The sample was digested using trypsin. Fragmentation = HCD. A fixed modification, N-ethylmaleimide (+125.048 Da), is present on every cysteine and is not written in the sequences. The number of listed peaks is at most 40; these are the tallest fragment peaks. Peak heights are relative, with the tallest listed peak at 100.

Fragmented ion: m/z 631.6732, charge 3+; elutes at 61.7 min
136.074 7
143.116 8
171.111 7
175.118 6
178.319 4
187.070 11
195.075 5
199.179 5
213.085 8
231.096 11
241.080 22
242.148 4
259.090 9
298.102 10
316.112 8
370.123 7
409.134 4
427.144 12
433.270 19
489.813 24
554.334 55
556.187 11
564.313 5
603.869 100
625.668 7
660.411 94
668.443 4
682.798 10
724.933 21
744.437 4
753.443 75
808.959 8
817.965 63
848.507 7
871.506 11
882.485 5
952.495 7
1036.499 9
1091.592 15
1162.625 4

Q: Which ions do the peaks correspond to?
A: [(175.12, "y1 +R"), (433.27, "y8 2+"), (489.81, "y9 2+ +L"), (554.33, "y10 2+ +E"), (603.87, "y11 2+ +V"), (660.41, "y12 2+ +I"), (724.93, "y13 2+ +E"), (753.44, "y14 2+ +G"), (817.97, "y15 2+ +E"), (882.49, "y16 2+ +E"), (259.09, "b2 +EE"), (848.51, "y8-NH3"), (744.44, "y14-H2O 2+"), (808.96, "y15-H2O 2+"), (241.08, "b2-H2O"), (370.12, "b3-H2O"), (427.14, "b4-H2O"), (556.19, "b5-H2O"), (231.10, "a2"), (625.67, "precursor-H2O 3+"), (187.07, "internal-EG"), (298.10, "internal-EEG-H2O"), (316.11, "internal-EEG")]

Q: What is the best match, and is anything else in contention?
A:
1. EEEGEIVELPGRPVLAR 99%

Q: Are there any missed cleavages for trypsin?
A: Zero.

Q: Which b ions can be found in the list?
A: b2.